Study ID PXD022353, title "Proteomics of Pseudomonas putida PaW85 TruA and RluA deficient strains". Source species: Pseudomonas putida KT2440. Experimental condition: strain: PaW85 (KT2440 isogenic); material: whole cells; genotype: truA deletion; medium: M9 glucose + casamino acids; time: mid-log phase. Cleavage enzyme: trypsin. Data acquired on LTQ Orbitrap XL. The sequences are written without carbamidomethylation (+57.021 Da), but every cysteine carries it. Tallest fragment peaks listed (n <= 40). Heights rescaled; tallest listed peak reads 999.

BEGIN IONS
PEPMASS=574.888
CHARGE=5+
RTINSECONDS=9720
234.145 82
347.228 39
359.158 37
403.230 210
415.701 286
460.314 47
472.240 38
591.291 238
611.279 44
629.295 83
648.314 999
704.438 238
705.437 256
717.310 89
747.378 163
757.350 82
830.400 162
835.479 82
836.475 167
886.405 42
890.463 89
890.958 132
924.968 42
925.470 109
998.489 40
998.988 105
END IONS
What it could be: {"MRHYEIIFLVHPDQSEQVGGMVER": 0.90}
PTMs: none
Calculated monoisotopic mass: 2869.4004 Da
Intensity explained: 68%
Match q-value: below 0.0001
Species: Pseudomonas putida
Neutral mass: 2869.404 Da
Residues whose order the peaks leave open: M1-E5, F8-Q14, S15-E16, G20-M21, V22-R24
Ion assignments: b5(2+) = 359.158; y3 = 403.230; b6(2+) = 415.701; b7(2+) = 472.240; y5 = 591.291; y6 = 648.314; b5 = 717.310; y7 = 747.378; b6 = 830.400; b14(2+) = 890.463; b14(2+) 13C = 890.958; b15-H2O(2+) = 924.968; b7-H2O = 925.470; b16(2+) = 998.489